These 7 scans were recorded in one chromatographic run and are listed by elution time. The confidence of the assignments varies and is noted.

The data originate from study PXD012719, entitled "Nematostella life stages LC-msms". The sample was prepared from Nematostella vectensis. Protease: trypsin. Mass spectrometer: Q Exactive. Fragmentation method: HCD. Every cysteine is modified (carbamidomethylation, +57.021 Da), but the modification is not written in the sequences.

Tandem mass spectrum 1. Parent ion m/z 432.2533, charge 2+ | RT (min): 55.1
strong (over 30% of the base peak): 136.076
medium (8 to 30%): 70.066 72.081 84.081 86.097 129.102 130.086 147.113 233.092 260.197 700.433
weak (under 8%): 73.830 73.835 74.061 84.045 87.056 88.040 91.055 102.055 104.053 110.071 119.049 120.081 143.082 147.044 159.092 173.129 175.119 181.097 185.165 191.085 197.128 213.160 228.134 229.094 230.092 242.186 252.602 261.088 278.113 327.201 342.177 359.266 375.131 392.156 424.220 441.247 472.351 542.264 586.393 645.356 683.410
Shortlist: {"YNNLVLK": "confident, 99%"}
Elemental formula: C40H66N10O11 | Share of listed intensity explained: 76% | Backbone bonds with an ion: 6 of 6
Interpreted peaks: imm. V 72.081; imm. K-NH3 84.081; imm. L/I 86.097; imm. N 87.056; y1-H2O 129.102; y1-NH3 130.086; imm. Y 136.076; y1 147.113; LV-CO internal 185.165; LV internal 213.160; NL internal 228.134; NN internal 229.094; y2-H2O 242.186; y2 260.197; b2-NH3 261.088; b2 278.113; NLV internal 327.201; NNL internal 342.177; y3 359.266; b3-NH3 375.131; b3 392.156; NNLV internal 441.247; y4 472.351; y5 586.393; y6-NH3 683.410; y6 700.433

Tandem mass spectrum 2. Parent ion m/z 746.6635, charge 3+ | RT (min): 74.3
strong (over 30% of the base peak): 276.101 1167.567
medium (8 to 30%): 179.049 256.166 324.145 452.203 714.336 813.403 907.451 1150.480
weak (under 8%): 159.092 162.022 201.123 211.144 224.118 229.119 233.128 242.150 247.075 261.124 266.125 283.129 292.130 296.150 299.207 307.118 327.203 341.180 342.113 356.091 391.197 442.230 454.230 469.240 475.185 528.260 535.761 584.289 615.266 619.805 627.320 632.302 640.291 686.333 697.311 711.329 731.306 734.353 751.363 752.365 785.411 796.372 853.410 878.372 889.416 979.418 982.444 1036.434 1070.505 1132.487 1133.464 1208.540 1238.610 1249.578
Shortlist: {"WHQYVVPTKDECFTGNPC": "probable, 90%"}
Elemental formula: C99H140N26O30S2 | Share of listed intensity explained: 50% | Backbone bonds with an ion: 7 of 17
Interpreted peaks: imm. W 159.092; y1 179.049; HQ internal 266.125; y2 276.101; QY internal 292.130; a2 296.150; b2 324.145; PTK internal 327.203; QYV internal 391.197; PTKD internal 442.230; b3 452.203; HQYV internal 528.260; b4 615.266; b5-NH3 697.311; b5 714.336; PTKDEC internal 731.306; a6 785.411; b6-NH3 796.372; b6 813.403

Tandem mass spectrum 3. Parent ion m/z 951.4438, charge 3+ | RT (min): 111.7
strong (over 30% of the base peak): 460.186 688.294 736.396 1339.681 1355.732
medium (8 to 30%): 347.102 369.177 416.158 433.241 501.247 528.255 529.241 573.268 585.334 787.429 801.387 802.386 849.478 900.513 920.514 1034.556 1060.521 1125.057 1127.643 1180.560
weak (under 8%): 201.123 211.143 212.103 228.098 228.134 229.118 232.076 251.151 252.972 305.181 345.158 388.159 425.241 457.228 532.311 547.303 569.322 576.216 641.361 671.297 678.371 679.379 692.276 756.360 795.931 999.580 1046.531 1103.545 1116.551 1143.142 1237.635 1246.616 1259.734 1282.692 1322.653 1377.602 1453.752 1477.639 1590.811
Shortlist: {"ASSDN[Deamidated]QETNWEHIGTFNALGFVQASK": "possible, 50%", "ASSDNQETNWEHIGTFNALGFVQASK picked at isotope +1": "unlikely, 20%", "ASSDNQ[Deamidated]ETNWEHIGTFNALGFVQASK": "unlikely, 15%"}
The extra dalton could be deamidation or an isotope peak.
Interpreted peaks for the leading candidate: b3-H2O 228.098; y3 305.181; y8++ 425.241; y4 433.241; y5 532.311; y6 679.379; y7 736.396; y8 849.478; y9 920.514; y10 1034.556; y19++ 1060.521; y20-NH3++ 1116.551; y20++ 1125.057; y21-NH3++ 1180.560; y22++ 1246.616; y12 1282.692; y13-NH3 1322.653; y13 1339.681

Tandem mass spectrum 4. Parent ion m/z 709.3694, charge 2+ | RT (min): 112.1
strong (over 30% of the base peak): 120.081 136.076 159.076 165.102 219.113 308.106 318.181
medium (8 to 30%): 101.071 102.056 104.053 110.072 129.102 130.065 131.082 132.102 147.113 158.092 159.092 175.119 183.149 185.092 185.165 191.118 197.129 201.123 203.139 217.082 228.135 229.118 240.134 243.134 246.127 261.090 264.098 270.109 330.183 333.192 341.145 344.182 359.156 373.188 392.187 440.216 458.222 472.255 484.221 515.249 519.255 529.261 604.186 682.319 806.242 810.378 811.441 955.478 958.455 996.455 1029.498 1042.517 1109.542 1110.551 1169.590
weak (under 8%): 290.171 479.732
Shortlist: {"AASEVAQGPFAVSAL": "confident, 99%"}
Elemental formula: C63H100N16O21 | Share of listed intensity explained: 31% | Backbone bonds with an ion: 8 of 14
Interpreted peaks: imm. Q 101.071; imm. E 102.056; imm. F 120.081; y1 132.102; y2 203.139; y3 290.171; FAV internal 318.181; b4-H2O 341.145; b4 359.156; GPFA internal 373.188; b5-H2O 440.216; b5 458.222; b6 529.261; b10 958.455; b11 1029.498; b12-H2O 1110.551

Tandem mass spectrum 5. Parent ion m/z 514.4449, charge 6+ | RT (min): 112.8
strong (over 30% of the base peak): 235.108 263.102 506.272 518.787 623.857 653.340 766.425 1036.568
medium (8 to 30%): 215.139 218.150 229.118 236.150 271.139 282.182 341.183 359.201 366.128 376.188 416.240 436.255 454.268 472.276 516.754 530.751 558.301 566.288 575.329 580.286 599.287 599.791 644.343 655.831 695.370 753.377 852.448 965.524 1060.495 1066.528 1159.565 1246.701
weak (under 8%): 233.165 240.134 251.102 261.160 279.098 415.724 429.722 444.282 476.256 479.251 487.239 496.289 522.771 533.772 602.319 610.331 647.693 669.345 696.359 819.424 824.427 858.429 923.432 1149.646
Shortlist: no confident match

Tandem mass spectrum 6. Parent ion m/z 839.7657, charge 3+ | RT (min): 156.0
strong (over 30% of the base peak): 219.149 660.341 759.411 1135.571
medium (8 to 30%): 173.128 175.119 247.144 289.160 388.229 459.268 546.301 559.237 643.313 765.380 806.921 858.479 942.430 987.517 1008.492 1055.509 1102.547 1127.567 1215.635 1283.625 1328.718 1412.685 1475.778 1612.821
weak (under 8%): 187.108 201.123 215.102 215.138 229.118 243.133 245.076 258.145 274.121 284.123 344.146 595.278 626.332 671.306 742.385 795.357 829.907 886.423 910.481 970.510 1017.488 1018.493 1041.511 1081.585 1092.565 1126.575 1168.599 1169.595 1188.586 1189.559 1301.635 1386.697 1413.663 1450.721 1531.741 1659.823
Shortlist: {"FVSDENLVHFLLDEVVNSAVNR picked at isotope +1": "confident, 99%"}
Elemental formula: C112H174N30O36 | Share of listed intensity explained: 79% | Backbone bonds with an ion: 15 of 21
Interpreted peaks: y1 175.119; VS internal 187.108; LD-CO internal 201.123; a2 219.149; LD internal 229.118; DE internal 245.076; b2 247.144; SAV internal 258.145; y2 289.160; DEV internal 344.146; y3 388.229; y4 459.268; y5 546.301; y6-NH3 643.313; y6 660.341; y7-NH3 742.385; y7 759.411; b13++ 765.380; y14++ 806.921; b14++ 829.907; y8 858.479; b8-H2O 886.423; y9 987.517; b9 1041.511; y10 1102.547; y20-H2O++ 1126.575; y20++ 1135.571; y11 1215.635; b11-H2O 1283.625; b11 1301.635; y12 1328.718; y13 1475.778; y14 1612.821

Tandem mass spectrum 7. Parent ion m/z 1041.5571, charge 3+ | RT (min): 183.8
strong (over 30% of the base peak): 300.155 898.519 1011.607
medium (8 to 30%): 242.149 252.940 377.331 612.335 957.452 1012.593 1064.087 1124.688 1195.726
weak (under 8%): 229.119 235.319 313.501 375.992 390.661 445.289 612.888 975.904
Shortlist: {"DAIQLAEDDIVESQGILDALLPLLDALEK picked at isotope +2": "possible, 55%"}
Interpreted peaks: DI internal 229.119; IQ internal 242.149; b3 300.155; b6 612.335; y8 898.519; y9 1011.607; y10 1124.688; y11 1195.726